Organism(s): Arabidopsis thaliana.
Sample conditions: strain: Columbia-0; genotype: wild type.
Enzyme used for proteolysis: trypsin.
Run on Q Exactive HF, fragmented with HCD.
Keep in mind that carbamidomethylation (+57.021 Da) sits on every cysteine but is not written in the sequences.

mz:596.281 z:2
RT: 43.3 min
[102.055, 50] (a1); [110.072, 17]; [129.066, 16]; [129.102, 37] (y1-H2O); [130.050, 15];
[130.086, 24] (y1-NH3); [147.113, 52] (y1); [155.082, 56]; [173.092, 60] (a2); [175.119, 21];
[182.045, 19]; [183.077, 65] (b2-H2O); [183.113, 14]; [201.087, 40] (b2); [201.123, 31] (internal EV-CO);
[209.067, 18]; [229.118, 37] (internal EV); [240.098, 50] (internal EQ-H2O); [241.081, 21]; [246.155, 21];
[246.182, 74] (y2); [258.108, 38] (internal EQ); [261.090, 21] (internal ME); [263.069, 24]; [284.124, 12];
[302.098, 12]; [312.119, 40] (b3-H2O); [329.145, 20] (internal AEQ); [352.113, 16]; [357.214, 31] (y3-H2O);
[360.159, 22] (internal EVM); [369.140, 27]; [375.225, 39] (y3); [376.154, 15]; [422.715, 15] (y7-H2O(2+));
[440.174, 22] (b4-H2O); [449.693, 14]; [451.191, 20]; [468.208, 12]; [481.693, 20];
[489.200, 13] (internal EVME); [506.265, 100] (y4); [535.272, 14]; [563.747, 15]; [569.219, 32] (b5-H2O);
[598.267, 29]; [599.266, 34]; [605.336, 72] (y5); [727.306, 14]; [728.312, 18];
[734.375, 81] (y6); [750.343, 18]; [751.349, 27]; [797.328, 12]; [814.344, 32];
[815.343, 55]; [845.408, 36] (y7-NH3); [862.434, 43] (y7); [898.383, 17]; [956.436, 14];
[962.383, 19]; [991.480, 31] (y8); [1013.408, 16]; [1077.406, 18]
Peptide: EAEQEVMEVK
Estimated confidence: 0.99
Modifications: none
Monoisotopic mass: 1190.5489 Da
Stretches of unproven order: E1-A2